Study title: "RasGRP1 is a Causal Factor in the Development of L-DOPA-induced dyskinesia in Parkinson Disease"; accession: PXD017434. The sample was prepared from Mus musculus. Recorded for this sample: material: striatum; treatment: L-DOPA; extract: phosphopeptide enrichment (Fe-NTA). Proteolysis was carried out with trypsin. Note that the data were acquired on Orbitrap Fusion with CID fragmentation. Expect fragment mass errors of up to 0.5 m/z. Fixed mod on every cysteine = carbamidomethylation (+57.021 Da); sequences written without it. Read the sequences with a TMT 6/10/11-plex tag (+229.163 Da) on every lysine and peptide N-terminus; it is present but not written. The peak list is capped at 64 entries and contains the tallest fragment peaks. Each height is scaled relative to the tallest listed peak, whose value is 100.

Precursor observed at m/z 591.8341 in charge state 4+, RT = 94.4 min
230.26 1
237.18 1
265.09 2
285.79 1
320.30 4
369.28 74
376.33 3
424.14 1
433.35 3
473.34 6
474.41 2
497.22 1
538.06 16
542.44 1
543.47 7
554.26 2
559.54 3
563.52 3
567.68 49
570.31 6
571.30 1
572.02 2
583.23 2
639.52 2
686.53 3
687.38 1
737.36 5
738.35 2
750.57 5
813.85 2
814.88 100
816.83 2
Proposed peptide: SEGITKPSLQQPS(+79.97)PK, near certain
Mods: phosphorylation on S13 | Share of listed intensity explained: 87% | Bonds covered: 6 of 14 | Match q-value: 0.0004 | From protein: Protein piccolo (Pclo, Q9QYX7) | Observed mass: 2363.307 Da
Annotated peaks:
b11^2+ 814.88
y4^2+ 369.28
precursor-H3PO4^4+ 567.68
b6^2+ 538.06
y2 473.34
y4 737.36
b10^2+ 750.57
y4-H3PO4^2+ 320.30
b9^2+ 686.53
y5^2+ 433.35
y1 376.33
y4 iso1 738.35
y2 iso1 474.41
y3-H3PO4 542.44